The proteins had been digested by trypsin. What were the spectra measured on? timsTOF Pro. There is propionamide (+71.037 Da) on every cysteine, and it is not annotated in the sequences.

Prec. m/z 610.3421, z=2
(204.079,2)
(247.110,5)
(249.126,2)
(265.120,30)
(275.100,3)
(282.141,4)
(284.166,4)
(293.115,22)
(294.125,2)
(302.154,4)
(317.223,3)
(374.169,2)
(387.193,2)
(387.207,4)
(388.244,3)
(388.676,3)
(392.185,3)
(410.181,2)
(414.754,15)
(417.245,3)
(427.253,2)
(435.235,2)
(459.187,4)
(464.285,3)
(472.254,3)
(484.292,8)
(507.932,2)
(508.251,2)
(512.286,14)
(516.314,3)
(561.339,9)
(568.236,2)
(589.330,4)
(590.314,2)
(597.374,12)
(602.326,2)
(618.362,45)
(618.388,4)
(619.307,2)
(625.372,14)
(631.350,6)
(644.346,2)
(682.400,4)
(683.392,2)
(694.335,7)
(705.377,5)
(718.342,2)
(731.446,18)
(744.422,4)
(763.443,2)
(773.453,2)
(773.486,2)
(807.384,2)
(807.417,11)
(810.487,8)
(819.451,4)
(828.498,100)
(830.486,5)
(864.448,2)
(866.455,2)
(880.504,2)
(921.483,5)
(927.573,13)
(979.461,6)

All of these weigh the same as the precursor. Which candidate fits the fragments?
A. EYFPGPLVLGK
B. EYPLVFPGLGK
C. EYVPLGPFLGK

C, sequence EYVPLGPFLGK.

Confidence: 99%
Fragment matches:
* 317.223 = y3 +LGK
* 464.285 = y4 +F
* 561.339 = y5 +P
* 618.362 = y6 +G
* 731.446 = y7 +L
* 828.498 = y8 +P
* 414.754 = y8++
* 927.573 = y9 +V
* 293.115 = b2 +EY
* 392.185 = b3 +V
* 602.326 = b5 +PL
* 275.100 = b2-H2O
* 374.169 = b3-H2O
* 265.120 = a2
* 512.286 = internal PLGPF
* 625.372 = internal PLGPFL